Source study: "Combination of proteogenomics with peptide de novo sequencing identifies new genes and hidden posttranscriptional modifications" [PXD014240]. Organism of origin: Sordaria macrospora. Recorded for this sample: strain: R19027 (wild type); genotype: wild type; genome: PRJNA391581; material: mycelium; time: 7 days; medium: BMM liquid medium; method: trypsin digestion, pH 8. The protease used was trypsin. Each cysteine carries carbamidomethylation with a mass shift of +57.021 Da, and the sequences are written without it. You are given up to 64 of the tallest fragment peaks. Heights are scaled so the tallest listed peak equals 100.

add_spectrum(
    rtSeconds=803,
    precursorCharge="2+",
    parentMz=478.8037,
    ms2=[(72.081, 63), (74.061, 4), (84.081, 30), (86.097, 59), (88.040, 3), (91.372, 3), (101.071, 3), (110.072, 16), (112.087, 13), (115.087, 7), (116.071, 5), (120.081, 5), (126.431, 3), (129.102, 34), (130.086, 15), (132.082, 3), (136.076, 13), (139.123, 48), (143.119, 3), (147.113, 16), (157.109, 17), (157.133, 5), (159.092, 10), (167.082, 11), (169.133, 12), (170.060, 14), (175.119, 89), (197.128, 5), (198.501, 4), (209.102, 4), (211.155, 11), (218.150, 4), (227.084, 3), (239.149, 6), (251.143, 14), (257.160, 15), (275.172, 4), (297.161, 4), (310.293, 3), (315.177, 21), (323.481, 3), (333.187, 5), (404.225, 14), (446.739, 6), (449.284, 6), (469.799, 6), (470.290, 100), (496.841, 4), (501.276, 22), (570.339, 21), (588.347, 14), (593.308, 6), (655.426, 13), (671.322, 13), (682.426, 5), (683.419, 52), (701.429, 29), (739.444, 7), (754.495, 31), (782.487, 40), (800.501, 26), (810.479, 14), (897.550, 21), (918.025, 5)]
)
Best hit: RVLSGGLVR (prob. 99%)
Mods: none
Elemental formula: C41H77N15O11
Bond coverage: 7 of 8
Protein match: Serine/threonine-protein kinase psk1 (SMACR_02918, A0A8S8ZZQ2)
Order not fixed by the main ion series: S4-G5
Peaks accounted for: y(1) (175.119); y(6) (588.347); y(7) (701.429); y(8) (800.501); b(5) 2+ (257.160); b(6) (570.339); b(7) (683.419); b(8) (782.487); y(1)-H2O (157.109); b(2)-NH3 (239.149); a(7) (655.426); a(8) (754.495); precursor-H2O 2+ (469.799); precursor-NH3 2+ (470.290); immonium V (72.081); immonium L/I (86.097); immonium R-NH3 (112.087)